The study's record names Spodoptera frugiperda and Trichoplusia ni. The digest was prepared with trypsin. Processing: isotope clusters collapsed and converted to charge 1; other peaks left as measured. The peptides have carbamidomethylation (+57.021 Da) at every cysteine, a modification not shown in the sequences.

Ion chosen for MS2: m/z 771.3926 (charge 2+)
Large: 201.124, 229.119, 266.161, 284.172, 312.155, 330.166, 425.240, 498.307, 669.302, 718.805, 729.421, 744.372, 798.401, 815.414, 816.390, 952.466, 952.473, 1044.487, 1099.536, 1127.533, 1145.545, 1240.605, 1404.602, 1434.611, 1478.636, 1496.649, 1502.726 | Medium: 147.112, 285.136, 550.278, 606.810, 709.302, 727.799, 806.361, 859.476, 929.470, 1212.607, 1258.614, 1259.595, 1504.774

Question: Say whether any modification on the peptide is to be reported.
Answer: No, none to report.

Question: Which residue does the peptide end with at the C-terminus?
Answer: Lysine, written K.

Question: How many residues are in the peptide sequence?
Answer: A total of 13 residues.

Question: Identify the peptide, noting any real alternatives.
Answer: DITLFHAMDTLHK
Confidence: 0.99

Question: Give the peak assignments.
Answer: 147.112 (y1 +K), 284.172 (y2 +H), 498.307 (y4 +TL), 744.372 (y6 +MD), 815.414 (y7 +A), 952.466 (y8 +H), 1099.536 (y9 +F), 550.278 (y9 2+), 1212.607 (y10 +L), 606.810 (y10 2+), 229.119 (b2 +DI), 330.166 (b3 +T), 798.401 (b7), 929.470 (b8 +M), 1044.487 (b9 +D), 1145.545 (b10 +T), 1258.614 (b11 +L), 266.161 (y2-H2O), 312.155 (b3-H2O), 425.240 (b4-H2O), 1127.533 (b10-H2O), 1240.605 (b11-H2O), 201.124 (a2), 285.136 (internal FH)

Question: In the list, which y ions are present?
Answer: y1, y2, y4, y6, y7, y8, y9 and y10.

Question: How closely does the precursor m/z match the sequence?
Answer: Theory gives m/z 771.3927; the error is then -0.1 ppm.